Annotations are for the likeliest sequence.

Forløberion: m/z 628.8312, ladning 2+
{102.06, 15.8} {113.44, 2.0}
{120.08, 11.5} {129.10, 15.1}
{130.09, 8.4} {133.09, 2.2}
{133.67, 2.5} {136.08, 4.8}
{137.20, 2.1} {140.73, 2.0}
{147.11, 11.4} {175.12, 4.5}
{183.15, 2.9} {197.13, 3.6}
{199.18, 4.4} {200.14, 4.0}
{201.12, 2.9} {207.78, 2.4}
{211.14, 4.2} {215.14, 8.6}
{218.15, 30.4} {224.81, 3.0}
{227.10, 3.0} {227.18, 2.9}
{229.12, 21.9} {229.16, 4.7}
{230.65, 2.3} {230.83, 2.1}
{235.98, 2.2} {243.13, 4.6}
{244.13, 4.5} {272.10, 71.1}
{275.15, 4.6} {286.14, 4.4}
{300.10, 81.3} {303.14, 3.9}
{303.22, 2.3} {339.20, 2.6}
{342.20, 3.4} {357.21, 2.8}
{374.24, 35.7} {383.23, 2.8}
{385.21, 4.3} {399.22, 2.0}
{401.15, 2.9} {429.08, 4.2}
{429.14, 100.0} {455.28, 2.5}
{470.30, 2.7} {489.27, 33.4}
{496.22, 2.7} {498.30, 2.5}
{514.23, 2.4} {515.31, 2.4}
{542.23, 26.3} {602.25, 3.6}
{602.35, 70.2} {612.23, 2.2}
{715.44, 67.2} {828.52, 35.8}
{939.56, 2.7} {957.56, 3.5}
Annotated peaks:
b4 429.14
b3 300.10
a3 272.10
y6 602.35
y7 715.44
y8 828.52
y4 374.24
y5 489.27
y2 218.15
b5 542.23
int. VE 229.12
immonium E 102.06
y1-H2O 129.10
y1 147.11
int. EL-CO 215.14
y1-NH3 130.09
int. EL 243.13
int. LL-CO 199.18
int. GVE 286.14
int. LDGV 385.21
y2-H2O 200.14
y9 957.56
int. VEL 342.20
a4 401.15
y2-NH3 201.12
int. LL 227.18
y4-NH3 357.21
y9-H2O 939.56
int. GVEL 399.22
Matches:
#1 C[Pyro-carbamidomethyl]GVELLLDGVAK [leaning]
Measured neutral mass: 1255.648 Da

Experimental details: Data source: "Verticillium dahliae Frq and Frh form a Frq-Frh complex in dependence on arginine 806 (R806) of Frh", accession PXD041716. The sample is from Verticillium dahliae JR2. Experimental condition: strain: JR2; material: mycelium; medium: simulated xylem medium; time: 2 days; extract: GFP pull-down eluate. The sample was digested using trypsin. Acquisition instrument: Q Exactive HF. Processing: isotope clusters collapsed and converted to charge 1; other peaks left as measured.